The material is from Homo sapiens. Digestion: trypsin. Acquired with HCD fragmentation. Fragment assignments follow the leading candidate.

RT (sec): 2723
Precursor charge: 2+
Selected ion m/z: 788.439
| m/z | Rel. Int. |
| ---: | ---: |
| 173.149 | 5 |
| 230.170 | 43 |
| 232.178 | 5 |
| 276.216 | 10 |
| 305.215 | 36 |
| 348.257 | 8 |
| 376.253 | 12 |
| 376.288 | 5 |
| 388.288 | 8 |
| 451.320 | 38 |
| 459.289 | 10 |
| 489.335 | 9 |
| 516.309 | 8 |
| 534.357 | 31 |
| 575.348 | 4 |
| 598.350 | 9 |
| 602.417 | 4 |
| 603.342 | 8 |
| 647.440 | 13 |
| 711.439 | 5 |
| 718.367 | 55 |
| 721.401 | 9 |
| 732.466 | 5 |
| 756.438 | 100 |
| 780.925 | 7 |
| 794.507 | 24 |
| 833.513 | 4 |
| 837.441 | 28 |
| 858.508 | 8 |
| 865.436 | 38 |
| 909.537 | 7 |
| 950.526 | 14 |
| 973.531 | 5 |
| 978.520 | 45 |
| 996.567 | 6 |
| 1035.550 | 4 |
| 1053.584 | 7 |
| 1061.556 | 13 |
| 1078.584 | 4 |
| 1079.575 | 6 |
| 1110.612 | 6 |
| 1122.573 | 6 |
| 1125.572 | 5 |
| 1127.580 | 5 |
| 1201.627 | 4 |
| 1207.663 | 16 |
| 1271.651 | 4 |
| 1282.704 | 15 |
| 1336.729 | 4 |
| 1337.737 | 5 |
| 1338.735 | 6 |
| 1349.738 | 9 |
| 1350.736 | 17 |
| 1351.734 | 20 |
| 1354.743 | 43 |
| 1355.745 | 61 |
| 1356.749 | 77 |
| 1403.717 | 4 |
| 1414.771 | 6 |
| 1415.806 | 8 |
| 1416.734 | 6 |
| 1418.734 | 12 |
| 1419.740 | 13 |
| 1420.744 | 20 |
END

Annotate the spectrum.
parent-64^2+ 756.438
b5 718.367
b7 978.520
y1 451.320
b6 865.436
tag ion 305.215
y2-64 534.357
a6 837.441
y4-64 794.507
a7 950.526
y3-64 647.440
b8-64 1061.556
b2 459.289
y2 598.350
b3 516.309
b4 603.342
y4 858.508
y7-64 1053.584
y5-64 909.537
y6-64 996.567
y8-64 1110.612
y3 711.439
y5 973.531
a4 575.348

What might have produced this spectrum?
(+304.21)-PGGSDFLM(+15.99)K(+304.21)
How sure: 99%